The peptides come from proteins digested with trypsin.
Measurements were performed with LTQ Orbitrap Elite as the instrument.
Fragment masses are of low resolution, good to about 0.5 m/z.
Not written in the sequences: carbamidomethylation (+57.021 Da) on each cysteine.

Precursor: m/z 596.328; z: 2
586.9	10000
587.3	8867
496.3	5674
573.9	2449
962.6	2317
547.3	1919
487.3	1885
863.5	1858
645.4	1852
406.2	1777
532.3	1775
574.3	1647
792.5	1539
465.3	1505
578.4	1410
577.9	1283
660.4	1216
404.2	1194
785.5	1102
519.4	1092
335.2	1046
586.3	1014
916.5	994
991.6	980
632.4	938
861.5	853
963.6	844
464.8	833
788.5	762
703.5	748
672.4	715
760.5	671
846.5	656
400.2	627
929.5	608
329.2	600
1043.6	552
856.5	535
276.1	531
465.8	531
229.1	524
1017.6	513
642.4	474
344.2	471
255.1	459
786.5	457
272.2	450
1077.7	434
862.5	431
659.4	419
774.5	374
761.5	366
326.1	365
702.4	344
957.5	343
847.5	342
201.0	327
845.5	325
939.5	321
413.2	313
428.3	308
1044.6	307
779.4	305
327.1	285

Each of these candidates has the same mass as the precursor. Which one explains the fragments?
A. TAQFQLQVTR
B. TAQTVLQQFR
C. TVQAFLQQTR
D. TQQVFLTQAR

C, i.e. TVQAFLQQTR.

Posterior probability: 0.99
Annotated peaks: {"201.0": "b2", "276.1": "y2", "329.2": "b3", "400.2": "b4", "404.2": "y3", "487.3": "y8-H2O²⁺", "496.3": "y8²⁺", "519.4": "a5", "532.3": "y4", "547.3": "b5", "586.9": "parent-H2O²⁺", "632.4": "a6", "642.4": "b6-H2O", "645.4": "y5", "660.4": "b6", "760.5": "a7", "774.5": "y6-H2O", "788.5": "b7", "792.5": "y6", "845.5": "y7-H2O", "846.5": "y7-NH3", "847.5": "y7-NH3 isotope", "863.5": "y7", "916.5": "b8", "991.6": "y8", "1017.6": "b9"}